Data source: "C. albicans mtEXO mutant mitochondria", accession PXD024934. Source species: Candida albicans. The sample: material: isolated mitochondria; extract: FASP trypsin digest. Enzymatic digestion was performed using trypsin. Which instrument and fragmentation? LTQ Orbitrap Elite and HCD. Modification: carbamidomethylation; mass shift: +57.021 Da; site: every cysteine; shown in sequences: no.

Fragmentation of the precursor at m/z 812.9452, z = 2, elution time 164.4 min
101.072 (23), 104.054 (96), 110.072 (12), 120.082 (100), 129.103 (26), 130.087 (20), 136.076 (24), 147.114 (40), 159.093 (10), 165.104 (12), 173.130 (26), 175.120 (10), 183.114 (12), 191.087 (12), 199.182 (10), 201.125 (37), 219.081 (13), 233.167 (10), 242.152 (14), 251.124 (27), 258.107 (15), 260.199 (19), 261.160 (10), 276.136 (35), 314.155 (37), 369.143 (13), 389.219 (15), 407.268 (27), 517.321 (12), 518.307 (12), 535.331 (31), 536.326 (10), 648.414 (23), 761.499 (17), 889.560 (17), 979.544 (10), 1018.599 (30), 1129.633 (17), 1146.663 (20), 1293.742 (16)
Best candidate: LSMFQEQLIQFLK
Est. probability: 99%
PTMs: none
Formula: C76H121N17O20S
Theoretical neutral mass: 1623.8695 Da
Mass error: +3.9 ppm
Bonds covered: 11 of 12
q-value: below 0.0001
Observed mass: 1623.876 Da
Residues whose order the peaks leave open: L1-S2
Fragment matches:
mz,ion
101.07,Imm-Q
104.05,Imm-M
120.08,Imm-F
129.10,y1-H2O
130.09,y1-NH3
147.11,y1
173.13,a2
183.11,b2-H2O
191.09,internal SM-CO
201.13,b2
219.08,internal SM
233.17,internal FL-CO
242.15,internal QL
260.20,y2
261.16,internal FL
276.14,internal FQ
314.16,b3-H2O
389.22,internal IQF
407.27,y3
517.32,y4-H2O
518.31,y4-NH3
535.33,y4
648.41,y5
761.50,y6
889.56,y7
1018.60,y8
1129.63,y9-NH3
1146.66,y9
1293.74,y10